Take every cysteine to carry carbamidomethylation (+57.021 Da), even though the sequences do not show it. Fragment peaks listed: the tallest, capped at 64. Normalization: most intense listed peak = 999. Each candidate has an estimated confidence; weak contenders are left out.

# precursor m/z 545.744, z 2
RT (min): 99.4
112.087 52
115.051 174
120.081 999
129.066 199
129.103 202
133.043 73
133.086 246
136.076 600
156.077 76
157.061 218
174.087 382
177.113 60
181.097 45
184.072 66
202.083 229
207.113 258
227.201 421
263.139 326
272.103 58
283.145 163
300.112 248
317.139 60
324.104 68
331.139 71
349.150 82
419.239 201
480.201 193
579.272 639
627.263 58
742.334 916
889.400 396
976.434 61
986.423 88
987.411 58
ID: NSFYCRPF (almost certain, 99%)
Calculated monoisotopic mass: 1089.4702 Da | Share of listed intensity explained: 68% | Backbone bonds with an ion: 6 of 7 | Measured neutral mass: 1089.473 Da | Cleavage: one end was not made by the enzyme | Order not fixed by the main ion series: P7-F8
Peak identities: 112.087 imm R-17; 120.081 imm F; 133.043 imm C(cam); 136.076 imm Y; 174.087 a2; 184.072 b2-18; 202.083 b2; 263.139 y2; 317.139 internal CR; 324.104 internal YC; 331.139 b3-18; 349.150 b3; 419.239 y3; 480.201 internal YCR; 579.272 y4; 742.334 y5; 889.400 y6; 976.434 y7

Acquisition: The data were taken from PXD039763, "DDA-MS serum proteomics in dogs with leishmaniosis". Sample organism: Canis lupus familiaris. Sample details: material: serum; extract: SCX elution 100 mM NH4HCO3. Proteins were cut into peptides with trypsin. The instrument in this experiment was Q Exactive.